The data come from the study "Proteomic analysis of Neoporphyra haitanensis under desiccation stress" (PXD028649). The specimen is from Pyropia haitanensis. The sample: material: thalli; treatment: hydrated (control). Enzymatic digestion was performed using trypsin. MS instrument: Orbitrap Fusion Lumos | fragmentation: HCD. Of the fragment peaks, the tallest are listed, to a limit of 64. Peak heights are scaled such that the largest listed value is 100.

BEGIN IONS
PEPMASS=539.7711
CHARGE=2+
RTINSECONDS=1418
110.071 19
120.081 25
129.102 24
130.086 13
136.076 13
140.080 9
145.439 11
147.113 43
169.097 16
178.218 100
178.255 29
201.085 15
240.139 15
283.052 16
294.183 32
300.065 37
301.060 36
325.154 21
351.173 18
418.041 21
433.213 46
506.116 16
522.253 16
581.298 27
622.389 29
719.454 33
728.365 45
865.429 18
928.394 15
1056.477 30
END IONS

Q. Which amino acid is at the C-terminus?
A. Lysine, written K.

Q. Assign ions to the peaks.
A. 110.071 -> imm. H, 120.081 -> imm. F, 129.102 -> y1-H2O+, 130.086 -> y1-NH3+, 147.113 -> y1+, 294.183 -> y2+, 351.173 -> b3+, 433.213 -> y7++, 581.298 -> y5+, 728.365 -> y6+, 865.429 -> y7+

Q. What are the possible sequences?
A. VNHFSAEFK (prob. 0.99)

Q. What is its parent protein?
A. Uncharacterized protein (I4F81_002479, A0ACC3BQT9, Pyropia yezoensis), residues 249 to 257; it is shared, with other genes numbering 2.

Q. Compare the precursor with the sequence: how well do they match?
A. By calculation the m/z is 539.7694, which means an error of +3.1 ppm.

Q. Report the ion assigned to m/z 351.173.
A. The peak at m/z 351.173 is b3+: the first 3 residues (VNH), charge 1+.